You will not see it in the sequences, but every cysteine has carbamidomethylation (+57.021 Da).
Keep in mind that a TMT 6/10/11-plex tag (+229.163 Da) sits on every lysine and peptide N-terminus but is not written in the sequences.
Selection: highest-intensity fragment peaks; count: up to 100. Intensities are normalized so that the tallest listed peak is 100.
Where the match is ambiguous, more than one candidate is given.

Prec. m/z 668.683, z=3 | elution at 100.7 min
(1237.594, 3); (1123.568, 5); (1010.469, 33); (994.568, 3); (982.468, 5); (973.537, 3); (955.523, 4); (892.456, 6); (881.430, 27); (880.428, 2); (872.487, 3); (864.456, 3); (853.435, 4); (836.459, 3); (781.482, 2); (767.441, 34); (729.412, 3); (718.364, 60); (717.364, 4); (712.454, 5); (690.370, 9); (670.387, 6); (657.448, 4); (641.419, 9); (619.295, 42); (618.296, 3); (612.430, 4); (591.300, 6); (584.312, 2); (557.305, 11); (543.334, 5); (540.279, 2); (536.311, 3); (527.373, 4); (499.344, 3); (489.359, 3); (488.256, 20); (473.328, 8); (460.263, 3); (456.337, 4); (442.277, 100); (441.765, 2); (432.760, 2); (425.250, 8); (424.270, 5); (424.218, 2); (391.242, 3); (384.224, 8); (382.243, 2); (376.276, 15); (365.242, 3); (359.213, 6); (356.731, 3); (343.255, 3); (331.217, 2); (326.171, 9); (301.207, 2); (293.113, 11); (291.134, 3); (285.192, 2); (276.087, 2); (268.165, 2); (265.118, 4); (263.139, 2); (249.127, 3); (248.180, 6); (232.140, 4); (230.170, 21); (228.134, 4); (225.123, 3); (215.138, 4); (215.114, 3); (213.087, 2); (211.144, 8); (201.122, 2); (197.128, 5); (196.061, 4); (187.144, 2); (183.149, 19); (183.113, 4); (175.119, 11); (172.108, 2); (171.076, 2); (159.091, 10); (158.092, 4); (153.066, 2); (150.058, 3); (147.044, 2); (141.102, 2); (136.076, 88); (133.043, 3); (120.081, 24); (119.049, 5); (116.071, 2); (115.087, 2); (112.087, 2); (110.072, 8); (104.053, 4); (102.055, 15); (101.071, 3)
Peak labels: y1 175.119 | y2 232.140 | y4 442.277 | y5 557.305 | y6 670.387 | y7 767.441 | y7++ 384.224 | y9 994.568 | b1 359.213 | b2 488.256 | b3 619.295 | b4 718.364 | b5 881.430 | b6 1010.469 | b8 1237.594 | y1-NH3 158.092 | y2-NH3 215.114 | y4-H2O 424.270 | y4-NH3 425.250 | y5-NH3 540.279 | y8-NH3 864.456 | a1 331.217 | a2 460.263 | a3 591.300 | a4 690.370 | a5 853.435 | PL-CO internal 183.149 | PL internal 211.144 | DP internal 213.087 | LN internal 228.134 | VY internal 263.139 | YE-CO internal 265.118 | PLG internal 268.165 | YE internal 293.113 | PLD internal 326.171 | PLDPL internal 536.311 | immonium E 102.055 | immonium M 104.053 | immonium R-NH3 112.087 | immonium Y 136.076 | whole tag 230.170
Leading candidate: EEMVYELNPLDPLGR
Estimated probability: 0.99
Chemical formula: C86[13C]4H143N20[15N]O28S
Monoisotopic mass: 2003.0237 Da
Backbone bonds with an ion: 12 of 14
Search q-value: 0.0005
Observed mass: 2003.027 Da
Residues whose order the peaks leave open: L7-N8, P12-L13

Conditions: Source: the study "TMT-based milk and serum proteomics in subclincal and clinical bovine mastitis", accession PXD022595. Source species: Bos taurus. The sample: material: serum. Protease: trypsin. Analysis was carried out on Q Exactive.